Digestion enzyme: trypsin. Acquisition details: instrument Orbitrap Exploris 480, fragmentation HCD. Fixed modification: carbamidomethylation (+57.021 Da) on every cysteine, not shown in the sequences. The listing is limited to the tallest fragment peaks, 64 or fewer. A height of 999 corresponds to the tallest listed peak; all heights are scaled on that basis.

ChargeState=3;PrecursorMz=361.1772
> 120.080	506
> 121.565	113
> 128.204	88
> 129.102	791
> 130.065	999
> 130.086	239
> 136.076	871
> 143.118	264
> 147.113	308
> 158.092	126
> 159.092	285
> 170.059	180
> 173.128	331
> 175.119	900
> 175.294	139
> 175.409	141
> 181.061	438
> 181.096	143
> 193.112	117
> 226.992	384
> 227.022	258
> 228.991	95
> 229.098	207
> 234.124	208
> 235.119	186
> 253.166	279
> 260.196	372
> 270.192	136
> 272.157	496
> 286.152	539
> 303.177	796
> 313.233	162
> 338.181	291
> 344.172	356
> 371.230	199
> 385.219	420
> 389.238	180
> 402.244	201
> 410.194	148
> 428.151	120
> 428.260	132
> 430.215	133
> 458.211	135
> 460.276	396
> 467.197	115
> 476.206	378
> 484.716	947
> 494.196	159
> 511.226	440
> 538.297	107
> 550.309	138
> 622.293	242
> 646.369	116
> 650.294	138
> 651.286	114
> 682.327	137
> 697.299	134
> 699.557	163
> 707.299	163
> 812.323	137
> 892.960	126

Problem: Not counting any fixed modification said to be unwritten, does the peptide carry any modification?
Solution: No, nothing to report.

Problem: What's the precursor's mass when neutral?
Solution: Evaluating 3 × (m/z − 1.00728) gives 1080.510 Da.

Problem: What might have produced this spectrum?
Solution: LRDEEYEK
Conf.: 0.85

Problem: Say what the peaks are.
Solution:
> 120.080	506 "n/a"
> 121.565	113 "n/a"
> 128.204	88 "n/a"
> 129.102	791 "y1-H2O"
> 130.065	999 "y2-NH3^2+"
> 130.086	239 "y1-NH3"
> 136.076	871 "immonium Y"
> 143.118	264 "n/a"
> 147.113	308 "y1"
> 158.092	126 "n/a"
> 159.092	285 "n/a"
> 170.059	180 "n/a"
> 173.128	331 "n/a"
> 175.119	900 "n/a"
> 175.294	139 "n/a"
> 175.409	141 "n/a"
> 181.061	438 "n/a"
> 181.096	143 "n/a"
> 193.112	117 "b3^2+"
> 226.992	384 "n/a"
> 227.022	258 "n/a"
> 228.991	95 "n/a"
> 229.098	207 "n/a"
> 234.124	208 "n/a"
> 235.119	186 "n/a"
> 253.166	279 "b2-NH3"
> 260.196	372 "n/a"
> 270.192	136 "b2"
> 272.157	496 "n/a"
> 286.152	539 "n/a"
> 303.177	796 "n/a"
> 313.233	162 "n/a"
> 338.181	291 "n/a"
> 344.172	356 "n/a"
> 371.230	199 "n/a"
> 385.219	420 "b3"
> 389.238	180 "n/a"
> 402.244	201 "n/a"
> 410.194	148 "n/a"
> 428.151	120 "n/a"
> 428.260	132 "n/a"
> 430.215	133 "n/a"
> 458.211	135 "n/a"
> 460.276	396 "n/a"
> 467.197	115 "n/a"
> 476.206	378 "y7-NH3^2+"
> 484.716	947 "y7^2+"
> 494.196	159 "n/a"
> 511.226	440 "n/a"
> 538.297	107 "n/a"
> 550.309	138 "n/a"
> 622.293	242 "n/a"
> 646.369	116 "n/a"
> 650.294	138 "n/a"
> 651.286	114 "n/a"
> 682.327	137 "n/a"
> 697.299	134 "y5"
> 699.557	163 "n/a"
> 707.299	163 "n/a"
> 812.323	137 "y6"
> 892.960	126 "n/a"

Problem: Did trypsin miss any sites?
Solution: missed=1; after R2.

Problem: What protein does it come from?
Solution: EF-hand calcium-binding domain-containing protein 6 (EFCAB6, Q5THR3), residues 208 to 215.